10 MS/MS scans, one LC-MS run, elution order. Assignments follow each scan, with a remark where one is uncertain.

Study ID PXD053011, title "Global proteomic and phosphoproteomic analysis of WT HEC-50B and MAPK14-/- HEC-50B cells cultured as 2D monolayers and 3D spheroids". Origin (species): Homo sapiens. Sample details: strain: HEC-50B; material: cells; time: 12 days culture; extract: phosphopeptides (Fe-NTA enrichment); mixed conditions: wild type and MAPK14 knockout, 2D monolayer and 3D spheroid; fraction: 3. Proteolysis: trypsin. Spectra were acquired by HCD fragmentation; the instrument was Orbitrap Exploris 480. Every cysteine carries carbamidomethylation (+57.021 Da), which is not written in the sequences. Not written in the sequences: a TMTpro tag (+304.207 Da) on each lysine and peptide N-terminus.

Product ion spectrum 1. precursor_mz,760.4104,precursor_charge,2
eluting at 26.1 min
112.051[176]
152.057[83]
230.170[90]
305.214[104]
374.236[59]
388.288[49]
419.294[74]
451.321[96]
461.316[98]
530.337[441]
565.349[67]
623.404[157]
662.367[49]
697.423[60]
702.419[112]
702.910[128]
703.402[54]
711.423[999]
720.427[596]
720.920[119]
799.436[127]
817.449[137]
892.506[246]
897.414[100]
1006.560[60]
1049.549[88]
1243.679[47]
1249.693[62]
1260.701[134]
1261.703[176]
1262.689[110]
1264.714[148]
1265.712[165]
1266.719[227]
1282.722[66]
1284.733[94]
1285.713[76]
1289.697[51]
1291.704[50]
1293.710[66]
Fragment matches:
ion	m/z
parent-H3PO4²⁺	711.423
y4-H2O	720.427
b2-H3PO4	530.337
y6	892.506
y3	623.404
b5-H3PO4	799.436
whole tag	305.214
b5	897.414
b1	461.316
y1	451.321
Top candidate: RS[+79.9663]PGDTAK [0.95]
Precursor error: +0.7 ppm; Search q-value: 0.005; Taxon: Homo sapiens; Neutral mass: 1518.806 Da

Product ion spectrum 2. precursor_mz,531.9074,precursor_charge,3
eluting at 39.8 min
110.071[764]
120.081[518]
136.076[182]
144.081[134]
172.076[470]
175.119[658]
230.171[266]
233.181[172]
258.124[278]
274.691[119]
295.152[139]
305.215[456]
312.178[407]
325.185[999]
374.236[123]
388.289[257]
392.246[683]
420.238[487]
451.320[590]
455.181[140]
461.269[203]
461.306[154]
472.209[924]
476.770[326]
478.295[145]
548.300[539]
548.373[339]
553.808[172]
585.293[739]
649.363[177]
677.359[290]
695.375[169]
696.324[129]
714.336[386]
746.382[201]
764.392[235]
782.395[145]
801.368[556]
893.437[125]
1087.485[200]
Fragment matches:
ion	m/z
y3	472.209
immonium H	110.071
y4	585.293
b1	392.246
y1	175.119
y6	801.368
b3-H3PO4	548.300
immonium F	120.081
whole tag	305.215
y2	312.178
y5	714.336
b2-H3PO4	461.269
b4-H3PO4	695.375
b5-H3PO4	782.395
y3-NH3	455.181
y2-NH3	295.152
y5-H2O	696.324
Top candidate: SS[+79.9663]SFSELCHR [0.50]; or SSS[+79.9663]FSELCHR [0.45]
Positional isomers that this scan does not fully resolve.
Taxon: Homo sapiens; Neutral mass: 1592.700 Da

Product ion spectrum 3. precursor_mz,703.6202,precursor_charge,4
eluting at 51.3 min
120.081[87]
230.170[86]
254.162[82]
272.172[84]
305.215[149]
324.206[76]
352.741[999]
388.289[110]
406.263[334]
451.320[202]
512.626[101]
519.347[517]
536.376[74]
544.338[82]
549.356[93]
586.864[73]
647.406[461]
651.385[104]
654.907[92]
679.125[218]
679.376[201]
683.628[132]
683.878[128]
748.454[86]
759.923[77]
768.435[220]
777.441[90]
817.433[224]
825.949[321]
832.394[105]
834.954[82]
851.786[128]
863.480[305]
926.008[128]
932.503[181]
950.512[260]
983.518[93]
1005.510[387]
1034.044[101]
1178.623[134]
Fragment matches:
ion	m/z
y3²⁺	352.741
b2	519.347
b3	647.406
b15-H3PO4²⁺	1005.510
b1	406.263
y11-H3PO4²⁺	825.949
b5	863.480
b6	950.512
y10-H3PO4²⁺	768.435
parent-H3PO4⁴⁺	679.125
y1	451.320
parent-H3PO4⁴⁺+i	679.376
b6-H2O	932.503
whole tag	305.215
b8	1178.623
y13-H3PO4²⁺	926.008
y8-H3PO4²⁺	651.385
y15-H3PO4²⁺	1034.044
y14-H3PO4²⁺	983.518
immonium F	120.081
b4	748.454
internal PR	254.162
y7-H3PO4²⁺	586.864
Top candidate: TLQTDSIDSFETQRT[+79.9663]PRK [0.90]; or TLQTDSIDSFET[+79.9663]QRTPRK [0.10]
Positional isomers that this scan does not fully resolve.
Precursor error: +2.0 ppm; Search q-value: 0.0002; Taxon: Homo sapiens; Neutral mass: 2810.452 Da

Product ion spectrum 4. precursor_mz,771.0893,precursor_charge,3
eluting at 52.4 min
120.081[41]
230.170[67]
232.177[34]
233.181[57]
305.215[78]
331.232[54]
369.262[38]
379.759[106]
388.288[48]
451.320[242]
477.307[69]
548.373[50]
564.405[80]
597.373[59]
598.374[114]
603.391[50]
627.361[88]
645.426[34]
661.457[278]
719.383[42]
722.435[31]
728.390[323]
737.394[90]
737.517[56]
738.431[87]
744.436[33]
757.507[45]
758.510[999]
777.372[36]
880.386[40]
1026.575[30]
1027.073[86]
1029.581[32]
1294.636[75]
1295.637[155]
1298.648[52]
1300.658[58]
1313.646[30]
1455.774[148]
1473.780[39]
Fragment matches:
ion	m/z
y4	758.510
b9-H3PO4²⁺	728.390
y3	661.457
y1	451.320
b9-H3PO4	1455.774
y4²⁺	379.759
b7-H3PO4²⁺	627.361
parent-H3PO4³⁺	738.431
y2	564.405
whole tag	305.215
b3-H3PO4²⁺	477.307
b1	737.517
y3²⁺	331.232
immonium F	120.081
b1²⁺	369.262
b9²⁺	777.372
Top candidate: KFS[+79.9663]AGGDSDPPLK [0.98]
Precursor error: +0.8 ppm; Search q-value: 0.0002; Taxon: Homo sapiens; Neutral mass: 2310.246 Da

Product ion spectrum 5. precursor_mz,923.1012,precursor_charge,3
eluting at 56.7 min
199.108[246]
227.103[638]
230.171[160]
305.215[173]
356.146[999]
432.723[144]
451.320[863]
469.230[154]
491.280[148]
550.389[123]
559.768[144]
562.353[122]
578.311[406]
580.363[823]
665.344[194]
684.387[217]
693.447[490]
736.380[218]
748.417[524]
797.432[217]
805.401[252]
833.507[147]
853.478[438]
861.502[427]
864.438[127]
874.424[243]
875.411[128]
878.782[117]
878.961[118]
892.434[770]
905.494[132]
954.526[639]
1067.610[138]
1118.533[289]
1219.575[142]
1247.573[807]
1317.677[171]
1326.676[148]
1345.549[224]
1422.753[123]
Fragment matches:
ion	m/z
internal PEE	356.146
y1	451.320
y2	580.363
b10-H3PO4	1247.573
b7-H3PO4	892.434
y5	954.526
internal PE	227.103
y3	693.447
y4	853.478
b3	578.311
b9-H3PO4	1118.533
b6-H2O	805.401
internal PE-CO	199.108
b10	1345.549
b5	736.380
b4	665.344
whole tag	305.215
internal PEEI	469.230
b2	491.280
y6	1067.610
y9	1422.753
y2-H2O	562.353
Top candidate: GESSASS[+79.9663]PEEPEEITCLEK [0.50]; or GESSAS[+79.9663]SPEEPEEITCLEK [0.45]
Positional isomers that this scan does not fully resolve.
Taxon: Homo sapiens; Neutral mass: 2766.282 Da

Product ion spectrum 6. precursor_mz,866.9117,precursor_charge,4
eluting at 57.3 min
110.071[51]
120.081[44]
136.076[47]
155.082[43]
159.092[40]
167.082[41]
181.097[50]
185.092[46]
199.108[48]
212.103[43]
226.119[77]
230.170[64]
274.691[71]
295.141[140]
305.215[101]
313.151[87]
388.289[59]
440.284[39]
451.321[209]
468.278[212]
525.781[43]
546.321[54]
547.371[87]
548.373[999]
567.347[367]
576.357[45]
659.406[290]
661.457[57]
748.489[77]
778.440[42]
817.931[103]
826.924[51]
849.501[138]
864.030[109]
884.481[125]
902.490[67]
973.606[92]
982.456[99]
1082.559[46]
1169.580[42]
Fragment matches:
ion	m/z
y2	548.373
b4-H3PO4	659.406
y1	451.321
internal PQS-H2O	295.141
whole tag	305.215
y6	973.606
internal PQS	313.151
y4	748.489
internal PQ	226.119
y2²⁺	274.691
y3	661.457
b3-H3PO4	546.321
internal TP-H2O	181.097
internal TP	199.108
immonium Y	136.076
internal PS	185.092
internal PS-H2O	167.082
Top candidate: TAS[+79.9663]ISSS[+79.9663]PSEGTPTVGSYGCTPQSLPK [0.25]; or TAS[+79.9663]IS[+79.9663]SSPSEGTPTVGSYGCTPQSLPK [0.10]; or TAS[+79.9663]ISS[+79.9663]SPSEGTPTVGSYGCTPQSLPK [0.05]; or TASIS[+79.9663]SS[+79.9663]PSEGTPTVGSYGCTPQSLPK [0.05]; or other [0.55]
Positional isomers that this scan does not fully resolve.
Neutral mass: 3463.618 Da

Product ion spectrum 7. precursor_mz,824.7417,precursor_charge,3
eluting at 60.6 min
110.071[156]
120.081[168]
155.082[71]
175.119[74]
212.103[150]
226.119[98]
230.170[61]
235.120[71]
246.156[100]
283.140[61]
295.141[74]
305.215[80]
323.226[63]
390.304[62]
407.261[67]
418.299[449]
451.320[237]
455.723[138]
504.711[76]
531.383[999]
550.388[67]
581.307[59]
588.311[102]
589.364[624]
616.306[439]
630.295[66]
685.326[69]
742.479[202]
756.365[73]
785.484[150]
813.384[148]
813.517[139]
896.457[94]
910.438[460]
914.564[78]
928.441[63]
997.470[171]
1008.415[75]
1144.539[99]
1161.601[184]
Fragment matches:
ion	m/z
b2	531.383
y10-H3PO4	910.438
b1	418.299
y6	616.306
b4	742.479
y11-H3PO4	997.470
immonium F	120.081
internal PN	212.103
y9-H3PO4	813.384
b5	813.517
y10-H3PO4²⁺	455.723
y2	246.156
y12-H3PO4	1144.539
internal PGA	226.119
whole tag	305.215
b6	914.564
y10²⁺	504.711
y10	1008.415
y1	175.119
y8-H3PO4	756.365
internal PG	155.082
y7-H3PO4	685.326
a1	390.304
internal PNA	283.140
Top candidate: LIPNATGTGTFSPGAS[+79.9663]PGSEAR [0.99]
Precursor error: +0.6 ppm; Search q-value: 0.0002; Taxon: Homo sapiens; Neutral mass: 2471.203 Da

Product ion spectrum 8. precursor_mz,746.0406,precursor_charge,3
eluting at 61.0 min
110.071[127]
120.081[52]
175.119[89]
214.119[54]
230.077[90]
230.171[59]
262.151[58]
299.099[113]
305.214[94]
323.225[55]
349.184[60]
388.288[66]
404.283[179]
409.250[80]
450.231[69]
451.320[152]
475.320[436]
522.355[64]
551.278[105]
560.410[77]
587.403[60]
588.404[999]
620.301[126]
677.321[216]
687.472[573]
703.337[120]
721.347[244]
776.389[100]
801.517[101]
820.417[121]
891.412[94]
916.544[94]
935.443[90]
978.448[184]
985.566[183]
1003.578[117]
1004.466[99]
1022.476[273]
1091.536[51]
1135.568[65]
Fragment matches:
ion	m/z
b3	588.404
b4	687.472
b2	475.320
y10-H3PO4	1022.476
y7-H3PO4	721.347
b7-H2O	985.566
b1	404.283
y6-H3PO4	620.301
y8-H3PO4	820.417
b7	1003.578
y5	551.278
b5	801.517
whole tag	305.214
b6	916.544
y9-H3PO4	935.443
internal ND	230.077
y1	175.119
a3	560.410
y4	450.231
y11-H3PO4	1135.568
y3	349.184
y2	262.151
internal VN	214.119
Top candidate: VALVNDSLSDVTS[+79.9663]TTSSR [0.90]
Precursor error: +1.9 ppm; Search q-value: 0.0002; Taxon: Homo sapiens; Neutral mass: 2235.100 Da

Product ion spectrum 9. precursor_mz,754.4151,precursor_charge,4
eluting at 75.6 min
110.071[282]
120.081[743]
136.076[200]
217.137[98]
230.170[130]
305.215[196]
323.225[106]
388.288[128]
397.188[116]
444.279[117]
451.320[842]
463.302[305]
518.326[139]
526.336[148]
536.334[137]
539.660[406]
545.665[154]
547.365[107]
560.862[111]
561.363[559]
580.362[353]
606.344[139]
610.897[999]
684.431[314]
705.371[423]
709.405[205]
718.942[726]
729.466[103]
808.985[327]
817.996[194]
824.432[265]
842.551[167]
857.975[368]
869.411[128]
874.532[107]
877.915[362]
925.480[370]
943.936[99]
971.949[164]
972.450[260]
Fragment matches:
ion	m/z
b6²⁺	610.897
y1	451.320
immonium F	120.081
b8-H3PO4²⁺	718.942
b5²⁺	561.363
y5	925.480
b10-H2O²⁺	857.975
y2	580.362
b7²⁺	684.431
b3²⁺	463.302
y4	824.432
y3	709.405
whole tag	305.215
b10-H3PO4²⁺	817.996
b11-H3PO4²⁺	874.532
Top candidate: STKPVVFS[+79.9663]PTLMLTDEEK [0.98]
Precursor error: +1.5 ppm; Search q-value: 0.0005; Taxon: Homo sapiens; Neutral mass: 3013.631 Da

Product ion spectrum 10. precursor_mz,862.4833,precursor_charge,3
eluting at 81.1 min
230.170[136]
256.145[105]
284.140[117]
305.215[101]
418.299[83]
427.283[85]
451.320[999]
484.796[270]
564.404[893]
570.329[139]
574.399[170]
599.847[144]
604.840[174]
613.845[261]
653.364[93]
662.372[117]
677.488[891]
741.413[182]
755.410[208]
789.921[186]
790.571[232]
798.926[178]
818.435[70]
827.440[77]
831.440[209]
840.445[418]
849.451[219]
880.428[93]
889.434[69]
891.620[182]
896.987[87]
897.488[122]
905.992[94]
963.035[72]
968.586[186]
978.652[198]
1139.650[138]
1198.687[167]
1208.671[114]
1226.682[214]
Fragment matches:
ion	m/z
y1	451.320
y2	564.404
y3	677.488
b6-H3PO4²⁺	484.796
b9-H3PO4²⁺	613.845
y4	790.571
b13-H3PO4²⁺	849.451
b9-H3PO4	1226.682
b11-H3PO4²⁺	755.410
y6	978.652
b6-H3PO4	968.586
y5	891.620
b12-H3PO4²⁺	798.926
b2	574.399
b8-H3PO4²⁺	570.329
b8-H3PO4	1139.650
b10-H3PO4²⁺	662.372
internal PW	284.140
internal PW-CO	256.145
whole tag	305.215
b14-H3PO4²⁺	905.992
b5-H3PO4²⁺	427.283
b1	418.299
b13-H2O²⁺	889.434
Top candidate: IRPLS[+79.9663]DGNSPWSTILIK [0.99]
Precursor error: +0.2 ppm; Taxon: Homo sapiens; Neutral mass: 2584.428 Da